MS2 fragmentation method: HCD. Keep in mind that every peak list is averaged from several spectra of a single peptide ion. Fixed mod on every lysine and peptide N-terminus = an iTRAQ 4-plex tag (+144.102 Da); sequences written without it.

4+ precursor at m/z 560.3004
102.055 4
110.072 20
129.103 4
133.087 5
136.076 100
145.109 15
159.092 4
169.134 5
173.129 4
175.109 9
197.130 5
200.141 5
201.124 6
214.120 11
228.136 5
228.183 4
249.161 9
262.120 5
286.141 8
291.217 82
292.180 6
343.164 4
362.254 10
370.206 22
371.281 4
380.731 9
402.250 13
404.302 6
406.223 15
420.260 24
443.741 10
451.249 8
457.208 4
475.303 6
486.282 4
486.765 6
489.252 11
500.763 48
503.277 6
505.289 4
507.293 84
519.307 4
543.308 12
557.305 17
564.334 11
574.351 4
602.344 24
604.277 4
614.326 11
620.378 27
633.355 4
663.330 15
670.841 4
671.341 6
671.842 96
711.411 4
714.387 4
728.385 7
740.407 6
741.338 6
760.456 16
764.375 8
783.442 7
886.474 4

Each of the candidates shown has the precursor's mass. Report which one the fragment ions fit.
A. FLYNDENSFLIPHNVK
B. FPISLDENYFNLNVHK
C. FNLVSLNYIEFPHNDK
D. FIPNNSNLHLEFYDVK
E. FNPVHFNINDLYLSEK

E, FNPVHFNINDLYLSEK. Ion types: b and y; matched: 2 for A, 2 for B, 5 for C, 2 for D and 17 for E.

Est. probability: 99%
Annotation:
imm E 102.06
imm H 110.07
imm Y 136.08
tag ion 145.11
internal-PV-CO 169.13
internal-LS-CO 173.13
internal-PV 197.13
internal-NI-CO 200.14
internal-LS 201.12
internal-NI 228.14
internal-FN 262.12
y1 291.22
b1 292.18
internal-IND 343.16
b5^2+ 370.21
y2-H2O 402.25
b2 406.22
y2 420.26
b6^2+ 443.74
internal-NIND 457.21
internal-FNIN 489.25
b7^2+ 500.76
b3 503.28
y3 507.29
b8^2+ 557.31
a4 574.35
b4 602.34
b9^2+ 614.33
y4 620.38
b10-NH3^2+ 663.33
b10^2+ 671.84
b11^2+ 728.39
y5 783.44
b6 886.47